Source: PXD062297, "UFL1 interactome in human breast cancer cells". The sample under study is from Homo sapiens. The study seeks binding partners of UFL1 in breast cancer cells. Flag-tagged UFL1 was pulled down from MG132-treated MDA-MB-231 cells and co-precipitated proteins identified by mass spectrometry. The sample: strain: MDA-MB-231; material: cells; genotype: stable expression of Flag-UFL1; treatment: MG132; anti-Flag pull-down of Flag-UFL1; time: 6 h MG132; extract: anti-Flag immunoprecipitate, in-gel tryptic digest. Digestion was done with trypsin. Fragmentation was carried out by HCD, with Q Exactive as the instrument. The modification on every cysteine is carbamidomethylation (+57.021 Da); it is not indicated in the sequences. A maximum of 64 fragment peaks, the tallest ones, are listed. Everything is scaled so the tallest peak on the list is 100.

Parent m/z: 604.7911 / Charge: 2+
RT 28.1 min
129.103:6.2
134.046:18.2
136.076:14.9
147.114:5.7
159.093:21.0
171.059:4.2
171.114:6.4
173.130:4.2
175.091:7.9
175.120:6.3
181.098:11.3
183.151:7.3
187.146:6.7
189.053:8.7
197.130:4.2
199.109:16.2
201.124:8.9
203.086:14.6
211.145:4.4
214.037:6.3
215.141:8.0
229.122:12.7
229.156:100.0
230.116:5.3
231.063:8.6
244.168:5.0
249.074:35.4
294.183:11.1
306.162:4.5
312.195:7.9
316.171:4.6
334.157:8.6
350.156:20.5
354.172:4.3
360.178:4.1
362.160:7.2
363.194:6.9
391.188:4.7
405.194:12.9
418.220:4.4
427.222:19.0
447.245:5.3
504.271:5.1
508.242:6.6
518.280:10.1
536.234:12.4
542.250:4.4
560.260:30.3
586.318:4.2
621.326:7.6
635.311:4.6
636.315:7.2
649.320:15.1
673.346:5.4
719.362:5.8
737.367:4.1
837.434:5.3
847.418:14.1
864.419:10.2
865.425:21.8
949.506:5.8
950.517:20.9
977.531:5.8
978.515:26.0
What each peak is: 134.046 [y1], 249.074 [y2], 362.160 [y3], 560.260 [y5], 673.346 [y6], 203.086 [b2], 350.156 [b3], 536.234 [b4], 649.320 [b5], 847.418 [b7], 231.063 [y2-H2O], 542.250 [y5-H2O], 175.091 [a2], 508.242 [a4], 621.326 [a5], 294.183 [int. LPT-H2O], 312.195 [int. LPT], 405.194 [int. AFW], 427.222 [int. PTID], 447.245 [int. FWL], 518.280 [int. AFWL], 159.093 [Imm-W]
Candidate: MAFWLPTIDD
Certainty: high
Modified residues: none | Elemental formula: C57H81N11O16S | Theoretical neutral mass: 1207.5583 Da | Intensity explained: 41% | Cleavages seen: 7 of 9 | From protein: WD repeat-containing protein 82 (WDR82, Q6UXN9) | Protein positions: 304-313 | Neutral mass: 1207.568 Da